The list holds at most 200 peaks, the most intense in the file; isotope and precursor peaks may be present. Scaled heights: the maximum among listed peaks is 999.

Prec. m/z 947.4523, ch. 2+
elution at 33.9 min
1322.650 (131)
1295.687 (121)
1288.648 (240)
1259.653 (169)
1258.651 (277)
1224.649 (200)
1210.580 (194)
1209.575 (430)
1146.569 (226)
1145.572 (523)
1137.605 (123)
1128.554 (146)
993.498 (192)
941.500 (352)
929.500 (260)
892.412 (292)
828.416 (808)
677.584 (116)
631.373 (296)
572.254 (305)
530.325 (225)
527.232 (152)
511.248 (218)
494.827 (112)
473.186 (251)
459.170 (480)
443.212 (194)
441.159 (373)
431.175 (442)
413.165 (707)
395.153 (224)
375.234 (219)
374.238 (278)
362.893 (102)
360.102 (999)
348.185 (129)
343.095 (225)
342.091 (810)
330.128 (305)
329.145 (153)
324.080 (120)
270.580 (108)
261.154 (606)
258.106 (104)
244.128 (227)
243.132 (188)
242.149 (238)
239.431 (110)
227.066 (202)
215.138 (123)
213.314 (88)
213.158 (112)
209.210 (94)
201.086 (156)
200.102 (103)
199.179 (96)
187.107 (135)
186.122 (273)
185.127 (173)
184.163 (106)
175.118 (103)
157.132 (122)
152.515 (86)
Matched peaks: b2-H2O (227.066), y2-NH3 (244.128), y2 (261.154), internal DDV (330.128), b3-H2O (342.091), b3-H2O iso1 (343.095), b3 (360.102), y3 (374.238), a4 (431.175), b4-H2O (441.159), internal DDVL (443.212), b4 (459.170), y5 (530.325), b5 (572.254), y6 (631.373), y10-CH4SO (929.500), y10 (993.498), y12-CH4SO (1145.572), y12-CH4SO iso1 (1146.569), y12 (1209.575), y12 iso1 (1210.580), y13-CH4SO (1258.651), y13-CH4SO iso1 (1259.653), y13 (1322.650)
Peptide: EDDVLITDGTGM(+15.99)TGVINK, confident
PTMs: oxidation on M12
Formula: C78H132N20O32S
Error: -7.2 ppm
Share of listed intensity explained: 53%
From protein: Aminotransferase, class V (Fjoh_2795, A5FG50)
Position in protein: 97-114
Species: Flavobacterium johnsoniae
Peptide ends: one end was not made by the enzyme

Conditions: Organism(s): Flavobacterium johnsoniae UW101. Conditions of this sample: strain: UW101; material: soluble fraction; extract: SDS-PAGE gel bands, trypsin digest. Peptides were generated by digestion with trypsin. Acquired on Orbitrap Fusion Lumos.